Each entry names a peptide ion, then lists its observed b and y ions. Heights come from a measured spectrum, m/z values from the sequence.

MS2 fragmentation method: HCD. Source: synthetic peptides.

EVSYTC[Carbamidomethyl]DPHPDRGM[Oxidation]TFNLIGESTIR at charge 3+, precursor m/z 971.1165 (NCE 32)
175.119	20% y1
229.118	11% b2
288.203	4% y2
316.150	9% b3
476.283	9% y4
662.347	29% y6
775.431	19% y7
805.920	8% y14^2
888.515	7% y8
911.959	52% y16^2
955.396	6% b16^2
1002.558	14% y9
1029.015	100% y18^2
1149.626	9% y10
1166.544	8% y20^2
1217.068	14% y21^2
1250.674	6% y11
1342.116	14% y23^2

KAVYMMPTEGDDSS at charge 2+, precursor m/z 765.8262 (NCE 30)
106.050	6% y1
193.082	27% y2
200.139	4% b2
299.208	24% b3
308.109	4% y3
461.730	1% b8^2
462.271	19% b4
480.157	4% y5
593.312	49% b5
609.200	8% y6
710.247	5% y7
713.305	3% b13^2
724.352	100% b6
807.300	70% y8
821.405	5% b7
922.453	15% b8
938.341	14% y9
1051.495	17% b9
1108.517	4% b10
1223.543	9% b11
1232.445	2% y11
1338.570	10% b12

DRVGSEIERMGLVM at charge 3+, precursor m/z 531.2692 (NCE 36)
150.058	73% y1
249.127	10% y2
272.135	2% b2
443.717	1% b8^2
474.754	1% y8^2
515.257	3% b5
521.767	7% b9^2
587.288	2% b10^2
615.798	28% b11^2
644.300	6% b6
672.340	100% b12^2
706.374	2% y6
721.875	55% b13^2
757.384	1% b7
835.416	3% y7
886.427	1% b8
948.501	1% y8